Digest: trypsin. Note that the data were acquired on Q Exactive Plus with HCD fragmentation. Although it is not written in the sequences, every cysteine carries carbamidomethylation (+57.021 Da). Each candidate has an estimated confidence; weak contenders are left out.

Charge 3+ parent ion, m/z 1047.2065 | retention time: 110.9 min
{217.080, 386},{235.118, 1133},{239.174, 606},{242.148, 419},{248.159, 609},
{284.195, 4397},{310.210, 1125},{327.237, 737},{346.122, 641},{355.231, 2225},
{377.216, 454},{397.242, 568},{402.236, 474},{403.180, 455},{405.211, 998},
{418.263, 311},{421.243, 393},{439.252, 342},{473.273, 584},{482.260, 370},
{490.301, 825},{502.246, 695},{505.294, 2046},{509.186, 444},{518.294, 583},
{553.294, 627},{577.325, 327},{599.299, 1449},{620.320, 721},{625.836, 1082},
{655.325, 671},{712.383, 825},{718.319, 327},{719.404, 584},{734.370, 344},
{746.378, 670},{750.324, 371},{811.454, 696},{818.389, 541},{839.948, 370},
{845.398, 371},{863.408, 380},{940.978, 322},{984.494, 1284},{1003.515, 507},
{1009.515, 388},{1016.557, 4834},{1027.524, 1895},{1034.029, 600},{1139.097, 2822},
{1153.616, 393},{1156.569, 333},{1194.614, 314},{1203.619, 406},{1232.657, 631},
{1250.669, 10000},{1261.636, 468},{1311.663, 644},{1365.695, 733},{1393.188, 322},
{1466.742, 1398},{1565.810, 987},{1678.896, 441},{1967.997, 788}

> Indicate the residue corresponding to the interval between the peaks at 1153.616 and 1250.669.
Subtraction gives 97.053, which matches the residue mass of proline (P) (97.053).

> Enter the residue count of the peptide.
30 amino acid residues.

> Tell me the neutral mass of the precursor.
The neutral mass is 3138.598 Da, from (m/z − 1.00728) × 3.

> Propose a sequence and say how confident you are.
GILAYSEEPLVSSDIVTDPHPSIVDSGLTK, probability 0.99

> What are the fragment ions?
SE internal 217.080, PH internal 235.118, y2 248.159, b3 284.195, PLV internal 310.210, a4 327.237, SEE internal 346.122, b4 355.231, PLVS internal 397.242, SSDI internal 403.180, y4 418.263, EPLV internal 439.252, a5 490.301, y5 505.294, YSEE internal 509.186, b5 518.294, PLVSSD internal 599.299, y6 620.320, y12^2 625.836, b7 734.370, y16^2 839.948, b8-H2O 845.398, b8 863.408, y18^2 940.978, y19^2 984.494, y10 1016.557, y20^2 1034.029, y22^2 1139.097, y11 1153.616, y23-H2O^2 1194.614, y23^2 1203.619, y12-H2O 1232.657, y12 1250.669, y25^2 1311.663, y13 1365.695, y26^2 1393.188, y14 1466.742, y15 1565.810, y16 1678.896, y19 1967.997